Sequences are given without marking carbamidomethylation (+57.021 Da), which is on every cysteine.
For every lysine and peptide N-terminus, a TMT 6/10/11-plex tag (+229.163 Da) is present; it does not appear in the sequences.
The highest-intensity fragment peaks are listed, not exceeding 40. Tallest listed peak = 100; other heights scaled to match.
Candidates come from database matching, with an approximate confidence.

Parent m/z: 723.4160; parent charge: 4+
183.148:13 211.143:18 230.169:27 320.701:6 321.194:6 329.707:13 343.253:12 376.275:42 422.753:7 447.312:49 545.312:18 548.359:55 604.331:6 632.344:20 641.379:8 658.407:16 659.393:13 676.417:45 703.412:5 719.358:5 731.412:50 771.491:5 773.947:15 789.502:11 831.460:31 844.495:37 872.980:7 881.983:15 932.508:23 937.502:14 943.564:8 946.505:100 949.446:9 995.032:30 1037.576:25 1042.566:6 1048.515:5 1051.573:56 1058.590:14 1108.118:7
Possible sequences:
#1 ISDSVLVDMKDTEPLIQTAK 99%
Chemical formula: C119[13C]12H223N26[15N]3O40S; Monoisotopic mass: 2889.6341 Da; Precursor mass error: +0.3 ppm; Neutral mass: 2889.635 Da
Ion assignments:
int(PL-28): 183.148
int(PL): 211.143
cleaved tag: 230.169
y4-18^2: 329.707
b1: 343.253
y1: 376.275
y2: 447.312
b3: 545.312
y3: 548.359
int(DMK): 604.331
b4: 632.344
y4-18: 658.407
y4-17: 659.393
y4: 676.417
int(DMKD): 719.358
b5: 731.412
y5-18: 771.491
b10^2: 773.947
y5: 789.502
b11^2: 831.460
b6: 844.495
b12-18^2: 872.980
b12^2: 881.983
b13-18^2: 937.502
b7: 943.564
b13^2: 946.505
b14^2: 995.032
b15-18^2: 1042.566
b15^2: 1051.573
b8: 1058.590
b16^2: 1108.118

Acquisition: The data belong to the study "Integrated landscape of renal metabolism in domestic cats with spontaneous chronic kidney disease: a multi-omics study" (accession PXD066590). The material is from Felis catus. Sample details: material: kidney cortex. Proteins were digested with trypsin. MS used: Orbitrap Fusion Lumos.